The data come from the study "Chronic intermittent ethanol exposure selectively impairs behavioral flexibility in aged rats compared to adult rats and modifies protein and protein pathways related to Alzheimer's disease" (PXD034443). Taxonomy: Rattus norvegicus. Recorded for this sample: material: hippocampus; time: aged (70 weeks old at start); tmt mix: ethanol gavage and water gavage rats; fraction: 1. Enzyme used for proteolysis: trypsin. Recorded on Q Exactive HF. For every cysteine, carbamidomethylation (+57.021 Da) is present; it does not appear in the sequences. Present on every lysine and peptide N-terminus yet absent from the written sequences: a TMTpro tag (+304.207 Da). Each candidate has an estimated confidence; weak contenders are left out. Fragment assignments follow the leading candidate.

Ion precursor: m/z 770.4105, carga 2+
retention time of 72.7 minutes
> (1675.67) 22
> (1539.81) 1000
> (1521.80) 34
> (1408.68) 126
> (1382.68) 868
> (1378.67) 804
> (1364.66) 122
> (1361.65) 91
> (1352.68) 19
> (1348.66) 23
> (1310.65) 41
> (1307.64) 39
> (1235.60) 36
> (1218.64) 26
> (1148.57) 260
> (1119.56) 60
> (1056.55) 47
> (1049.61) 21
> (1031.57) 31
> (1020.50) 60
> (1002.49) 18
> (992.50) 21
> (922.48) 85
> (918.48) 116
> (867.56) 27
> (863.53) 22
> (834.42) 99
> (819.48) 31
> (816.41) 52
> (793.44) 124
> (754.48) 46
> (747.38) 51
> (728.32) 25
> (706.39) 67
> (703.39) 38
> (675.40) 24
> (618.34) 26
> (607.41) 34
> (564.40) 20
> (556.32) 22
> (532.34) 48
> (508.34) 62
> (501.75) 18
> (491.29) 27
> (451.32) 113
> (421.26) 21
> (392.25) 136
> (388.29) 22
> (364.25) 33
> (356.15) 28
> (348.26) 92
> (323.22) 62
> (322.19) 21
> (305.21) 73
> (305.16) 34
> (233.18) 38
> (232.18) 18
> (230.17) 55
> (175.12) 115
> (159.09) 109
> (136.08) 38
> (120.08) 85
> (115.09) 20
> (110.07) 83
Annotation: {"175.12": "y1+", "322.19": "y2+", "421.26": "y3+", "793.44": "y6+", "922.48": "y7+", "1148.57": "y9+", "392.25": "b1+", "618.34": "b3+", "747.38": "b4+", "834.42": "b5+", "1020.50": "b6+", "1119.56": "b7+", "1218.64": "b8+", "305.16": "y2-NH3+", "816.41": "b5-H2O+", "1002.49": "b6-H2O+", "364.25": "a1+", "992.50": "a6+", "1539.81": "prec+", "356.15": "internal PEE", "728.32": "internal PEESWV", "120.08": "F immonium", "159.09": "W immonium", "305.21": "tag ion"}
Sequence: SPEESWVVFR
Estimated confidence: confident
Modified residues: only the fixed ones
Calculated monoisotopic mass: 1538.8054 Da
Share of listed intensity explained: 43%
Backbone bonds with an ion: 8 of 9
Precursor neutral mass: 1538.806 Da
Order not shown by the fragments: P2-E3